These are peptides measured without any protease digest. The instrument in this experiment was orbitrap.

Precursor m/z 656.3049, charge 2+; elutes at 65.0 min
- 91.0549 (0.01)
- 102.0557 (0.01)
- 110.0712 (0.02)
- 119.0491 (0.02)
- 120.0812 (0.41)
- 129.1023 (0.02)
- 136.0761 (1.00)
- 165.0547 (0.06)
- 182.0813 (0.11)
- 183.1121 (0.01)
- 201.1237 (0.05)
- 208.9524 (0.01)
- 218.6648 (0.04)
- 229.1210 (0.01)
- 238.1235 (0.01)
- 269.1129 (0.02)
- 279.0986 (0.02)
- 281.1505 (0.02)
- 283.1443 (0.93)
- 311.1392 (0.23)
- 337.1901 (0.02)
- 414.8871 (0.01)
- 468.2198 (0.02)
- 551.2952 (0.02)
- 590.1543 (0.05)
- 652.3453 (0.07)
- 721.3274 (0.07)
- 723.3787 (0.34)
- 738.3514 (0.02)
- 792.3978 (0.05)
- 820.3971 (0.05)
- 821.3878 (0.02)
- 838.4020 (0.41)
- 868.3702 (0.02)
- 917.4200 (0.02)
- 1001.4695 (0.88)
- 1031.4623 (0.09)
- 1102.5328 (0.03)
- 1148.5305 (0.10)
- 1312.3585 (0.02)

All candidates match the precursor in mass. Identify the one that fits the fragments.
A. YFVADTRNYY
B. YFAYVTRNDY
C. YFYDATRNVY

Answer: C (YFYDATRNVY). The number of matched b and y ions is 4 for A, 4 for B and 11 for C.

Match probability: 0.99
Ions assigned:
- imm F, 120.0812
- imm Y, 136.0761
- y(1)+, 182.0813
- int. YD, 279.0986
- y(2)+, 281.1505
- a(2)+, 283.1443
- b(2)+, 311.1392
- y(4)+, 551.2952
- y(5)+, 652.3453
- y(6)+, 723.3787
- y(7)-H2O+, 820.3971
- y(7)-NH3+, 821.3878
- y(7)+, 838.4020
- b(7)+, 917.4200
- y(8)+, 1001.4695
- b(8)+, 1031.4623
- y(9)+, 1148.5305